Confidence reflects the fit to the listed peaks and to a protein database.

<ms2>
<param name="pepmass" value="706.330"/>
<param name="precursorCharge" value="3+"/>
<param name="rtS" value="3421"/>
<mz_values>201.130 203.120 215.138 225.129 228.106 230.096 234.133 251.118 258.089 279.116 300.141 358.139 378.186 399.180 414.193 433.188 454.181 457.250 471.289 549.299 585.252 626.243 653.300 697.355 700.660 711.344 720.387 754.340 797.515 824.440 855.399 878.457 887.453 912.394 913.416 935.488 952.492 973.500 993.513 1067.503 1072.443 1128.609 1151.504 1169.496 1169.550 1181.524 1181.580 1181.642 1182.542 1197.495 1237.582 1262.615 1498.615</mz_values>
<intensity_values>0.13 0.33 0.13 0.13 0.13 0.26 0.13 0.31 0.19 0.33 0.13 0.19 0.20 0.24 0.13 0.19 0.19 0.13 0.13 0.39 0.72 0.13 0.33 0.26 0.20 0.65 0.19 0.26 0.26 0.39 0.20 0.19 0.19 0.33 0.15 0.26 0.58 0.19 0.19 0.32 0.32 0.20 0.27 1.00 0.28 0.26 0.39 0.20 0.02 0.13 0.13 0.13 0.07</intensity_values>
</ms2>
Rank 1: FMVITENIPC[Carbamidomethyl]GTTGTTC[Carbamidomethyl]SK, probability 90%
Mods: carbamidomethylation on C10 and carbamidomethylation on C17
Calculated monoisotopic mass: 2115.9639 Da
Share of listed intensity explained: 29%
Cleavages seen: 7 of 18
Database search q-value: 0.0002
Precursor neutral mass: 2115.968 Da
Stretches of unproven order: F1-M2, I4-I8, C10-G11, G14-K19
Interpreted peaks:
a2 251.118
b2 279.116
b3 378.186
y11++ 585.252
y6 653.300
precursor-NH3+++ 700.660
y7 754.340
y8 855.399
y10 1072.443
y11 1169.496

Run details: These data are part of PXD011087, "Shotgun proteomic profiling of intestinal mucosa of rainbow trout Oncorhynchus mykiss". The sample was taken from Oncorhynchus mykiss. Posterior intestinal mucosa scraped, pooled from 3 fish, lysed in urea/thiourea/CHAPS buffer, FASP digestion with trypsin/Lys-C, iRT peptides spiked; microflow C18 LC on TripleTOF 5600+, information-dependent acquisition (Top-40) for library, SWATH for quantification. The proteins were cleaved with trypsin. For these measurements the instrument was TripleTOF 5600.